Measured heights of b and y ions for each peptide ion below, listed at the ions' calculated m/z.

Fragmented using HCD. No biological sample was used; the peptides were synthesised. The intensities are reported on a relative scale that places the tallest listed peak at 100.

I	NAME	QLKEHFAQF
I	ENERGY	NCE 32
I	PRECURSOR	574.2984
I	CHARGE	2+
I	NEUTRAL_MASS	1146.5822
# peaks
166.0863; 100 y1
294.1448; 49 y2
427.7296; 88 b7^2
491.7589; 34 b8^2
636.3464; 26 b5
649.3093; 26 y5
783.4148; 31 b6
854.4519; 60 b7
906.4468; 72 y7
$$$$

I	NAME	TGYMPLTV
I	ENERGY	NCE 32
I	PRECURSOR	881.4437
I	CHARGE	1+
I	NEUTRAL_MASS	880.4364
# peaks
159.0764; 5 b2
219.1339; 50 y2
322.1397; 100 b3
332.2180; 7 y3
429.2708; 78 y4
453.1802; 5 b4
550.2330; 9 b5
560.3112; 11 y5
$$$$

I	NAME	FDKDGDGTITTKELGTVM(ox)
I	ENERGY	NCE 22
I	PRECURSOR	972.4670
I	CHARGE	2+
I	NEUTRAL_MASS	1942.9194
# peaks
166.0532; 16 y1
265.1216; 22 y2
366.1693; 6 y3
423.1908; 16 y4
506.2245; 25 b4
536.2748; 15 y5
665.3174; 6 y6
678.2729; 47 b6
793.4124; 10 y7
836.3421; 14 b8
840.4098; 19 b16^2
841.4193; 51 y16^2
889.9440; 100 b17^2
894.4601; 14 y8
949.4261; 28 b9
995.5078; 33 y9
1050.4739; 8 b10
1108.5918; 7 y10
1266.6610; 27 y12
1408.6591; 5 b13
1438.7094; 10 y14
1521.7432; 14 b14
$$$$

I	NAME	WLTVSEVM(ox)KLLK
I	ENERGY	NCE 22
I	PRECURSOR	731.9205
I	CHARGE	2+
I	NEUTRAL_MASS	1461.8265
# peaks
147.1128; 30 y1
260.1969; 22 y2
300.1707; 42 b2
401.2183; 21 b3
482.2808; 25 y8^2
500.2867; 11 b4
582.3389; 100 y10^2
602.3257; 18 b10^2
638.8809; 27 y11^2
716.3614; 7 b6
747.4797; 18 y6
876.5223; 12 y7
963.5543; 96 y8
1062.6228; 25 y9
1163.6704; 68 y10
1203.6442; 13 b10
1316.7283; 21 b11
$$$$

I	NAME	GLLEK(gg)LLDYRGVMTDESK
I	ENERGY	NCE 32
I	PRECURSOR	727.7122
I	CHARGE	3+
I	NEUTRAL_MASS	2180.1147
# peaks
147.1128; 12 y1
171.1128; 18 b2
234.1448; 32 y2
284.1969; 16 b3
363.1874; 12 y3
413.2395; 4 b4
478.2144; 3 y4
511.7504; 2 y9^2
579.2620; 6 y5
593.2820; 100 y10^2
650.7955; 23 y11^2
655.3774; 8 b5
707.3376; 36 y12^2
710.3026; 6 y6
763.8796; 58 y13^2
768.4614; 4 b6
809.3710; 2 y7
866.3924; 5 y8
881.5455; 3 b7
884.9485; 59 y14^2
949.4698; 66 y15^2
996.5724; 4 b8
1006.0119; 45 y16^2
1185.5569; 11 y10
1300.5837; 4 y11
1413.6678; 2 y12
$$$$

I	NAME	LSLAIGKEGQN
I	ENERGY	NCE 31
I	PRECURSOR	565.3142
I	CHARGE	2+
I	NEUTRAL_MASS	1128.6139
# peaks
133.0608; 8 y1
201.1234; 39 b2
261.1194; 2 y2
314.2074; 24 b3
318.1408; 1 y3
373.1956; 12 y7^2
385.2445; 56 b4
408.7141; 2 y8^2
447.1834; 4 y4
465.2562; 2 y9^2
498.3286; 6 b5
499.2875; 4 b10^2
575.2784; 9 y5
632.2998; 100 y6
745.3839; 64 y7
816.4210; 48 y8
929.5051; 12 y9
997.5677; 2 b10
1016.5371; 8 y10
$$$$

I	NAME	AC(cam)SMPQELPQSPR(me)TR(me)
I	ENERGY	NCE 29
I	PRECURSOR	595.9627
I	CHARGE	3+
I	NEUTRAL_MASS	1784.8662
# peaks
189.1346; 2 y1
232.0750; 8 b2
319.1071; 13 b3
435.2512; 6 y7^2
491.7932; 5 y8^2
556.3146; 4 y9^2
620.3439; 5 y10^2
668.8702; 100 y11^2
734.3904; 10 y12^2
777.9065; 37 y13^2
869.4952; 2 y7
$$$$

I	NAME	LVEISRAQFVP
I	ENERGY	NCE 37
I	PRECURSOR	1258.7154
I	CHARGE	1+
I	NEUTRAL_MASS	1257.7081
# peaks
213.1598; 71 b2
215.1390; 15 y2
342.2024; 100 b3
455.2864; 20 b4
542.3184; 9 b5
698.4196; 33 b6
717.4042; 5 y6
769.4567; 10 b7
897.5153; 11 b8
917.5203; 18 y8
1044.5836; 20 b9
1143.6521; 14 b10
$$$$

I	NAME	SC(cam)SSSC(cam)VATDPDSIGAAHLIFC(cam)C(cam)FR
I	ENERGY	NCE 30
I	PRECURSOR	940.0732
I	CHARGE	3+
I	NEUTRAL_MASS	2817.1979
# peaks
175.1190; 4 y1
248.0699; 30 b2
335.1020; 9 b3
422.1340; 3 b4
642.2487; 3 y4
676.3235; 9 y11^2
732.8656; 3 y12^2
776.3816; 19 y13^2
789.3171; 14 y5
833.8951; 3 y14^2
882.4214; 100 y15^2
902.4011; 15 y6
990.4587; 36 y17^2
1015.4852; 15 y7
1025.9773; 67 y18^2
1075.5115; 29 y19^2
1152.5441; 17 y8
1155.5269; 15 y20^2
1199.0428; 15 y21^2
1223.5812; 9 y9
1242.5588; 10 y22^2
1286.0748; 11 y23^2
1294.6183; 5 y10
1351.6398; 22 y11
$$$$

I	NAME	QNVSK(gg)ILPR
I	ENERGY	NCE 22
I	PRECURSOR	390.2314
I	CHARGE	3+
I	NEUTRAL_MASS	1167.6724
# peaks
136.5895; 2 y2^2
175.1190; 7 y1
193.1315; 3 y3^2
243.1088; 6 b2
249.6736; 2 y4^2
272.1717; 100 y2
336.1772; 4 b5^2
342.1772; 6 b3
370.7425; 12 y5^2
385.2558; 81 y3
392.7192; 4 b6^2
414.2585; 19 y6^2
429.2092; 4 b4
449.2613; 2 b7^2
463.7927; 6 y7^2
498.3398; 53 y4
520.8142; 2 y8^2
671.3471; 3 b5
740.4777; 1 y5
784.4312; 3 b6
827.5098; 4 y6
$$$$

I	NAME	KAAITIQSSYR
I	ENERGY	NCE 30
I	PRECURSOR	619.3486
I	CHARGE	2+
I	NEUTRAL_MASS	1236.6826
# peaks
175.1190; 11 y1
200.1394; 12 b2
271.1765; 11 b3
338.1823; 2 y2
384.2605; 17 b4
425.2143; 2 y3
485.3082; 6 b5
512.2463; 11 y4
598.3923; 2 b6
640.3049; 26 y5
726.4509; 2 b7
753.3890; 28 y6
854.4366; 100 y7
967.5208; 35 y8
1038.5579; 67 y9
1109.5950; 59 y10
$$$$

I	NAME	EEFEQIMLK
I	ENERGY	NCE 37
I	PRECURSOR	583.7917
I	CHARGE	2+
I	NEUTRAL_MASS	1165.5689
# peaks
147.1128; 100 y1
259.0925; 33 b2
260.1969; 85 y2
391.2374; 89 y3
504.3214; 53 y4
632.3800; 41 y5
761.4226; 46 y6
908.4910; 34 y7
$$$$

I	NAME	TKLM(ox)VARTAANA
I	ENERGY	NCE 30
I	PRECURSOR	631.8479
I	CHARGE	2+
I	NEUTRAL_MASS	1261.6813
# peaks
204.0979; 11 y2
230.1499; 42 b2
343.2340; 16 b3
447.2198; 16 y5
494.7841; 16 b9^2
530.3026; 21 b10^2
581.3240; 16 y11^2
587.3240; 100 b11^2
603.3209; 11 y6
674.3580; 21 y7
773.4265; 21 y8
920.4619; 26 y9
1033.5459; 47 y10
1059.5979; 11 b10
$$$$

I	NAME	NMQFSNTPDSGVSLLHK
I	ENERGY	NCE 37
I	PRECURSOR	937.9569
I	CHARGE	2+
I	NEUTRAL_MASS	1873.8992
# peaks
147.1128; 4 y1
246.0907; 37 b2
284.1717; 57 y2
374.1493; 100 b3
397.2558; 24 y3
510.3398; 15 y4
521.2177; 13 b4
597.3719; 39 y5
696.4403; 4 y6
751.3859; 5 y14^2
753.4617; 13 y7
840.4938; 39 y8
955.5208; 10 y9
1052.5735; 85 y10
1153.6212; 18 y11
1267.6641; 10 y12
1354.6962; 28 y13
1501.7645; 16 y14
$$$$